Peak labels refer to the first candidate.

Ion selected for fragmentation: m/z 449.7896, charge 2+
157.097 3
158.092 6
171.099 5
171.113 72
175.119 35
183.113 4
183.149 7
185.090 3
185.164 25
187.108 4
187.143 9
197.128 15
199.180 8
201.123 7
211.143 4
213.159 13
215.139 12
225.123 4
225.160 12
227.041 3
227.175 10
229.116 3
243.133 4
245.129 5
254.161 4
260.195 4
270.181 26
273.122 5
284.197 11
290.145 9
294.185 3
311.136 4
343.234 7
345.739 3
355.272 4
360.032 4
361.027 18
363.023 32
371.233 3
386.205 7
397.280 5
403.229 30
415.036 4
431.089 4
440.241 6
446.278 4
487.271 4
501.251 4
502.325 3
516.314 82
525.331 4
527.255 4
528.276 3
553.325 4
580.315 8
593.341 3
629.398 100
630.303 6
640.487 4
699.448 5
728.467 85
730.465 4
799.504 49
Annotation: {"y1 +R": 175.119, "y2 +D": 290.145, "y3 +L": 403.229, "y4 +L": 516.314, "y5 +L": 629.398, "y6 +V": 728.467, "y7 +A": 799.504, "b2 +VA": 171.113, "b3 +V": 270.181, "y1-NH3": 158.092, "y2-NH3": 273.122, "y3-NH3": 386.205, "internal VL-CO": 185.164, "internal LL-CO": 199.180, "internal LD-CO": 201.123, "internal VL": 213.159, "internal LL": 227.175, "internal LD": 229.116, "internal AVL": 284.197, "internal AVLL": 397.280}
Matches:
1. VAVLLLDR	99%
PTMs: none
Error: -0.1 ppm
Intensity explained: 70%
From protein: Uncharacterized protein (aq_199, O66578)
Protein positions: 134-141
Organism: Aquifex aeolicus
Precursor neutral mass: 897.565 Da
Residues the ladder does not order: none

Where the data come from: Sample origin: Aquifex aeolicus. Sample conditions: strain: VF5; material: cells; medium: SME mineral medium with thiosulfate under H2/CO2; time: late exponential phase; extract: total protein extract (5% SDS), S-Trap digestion. The protein sample was treated with trypsin for digestion. Which instrument and fragmentation? Q Exactive and HCD.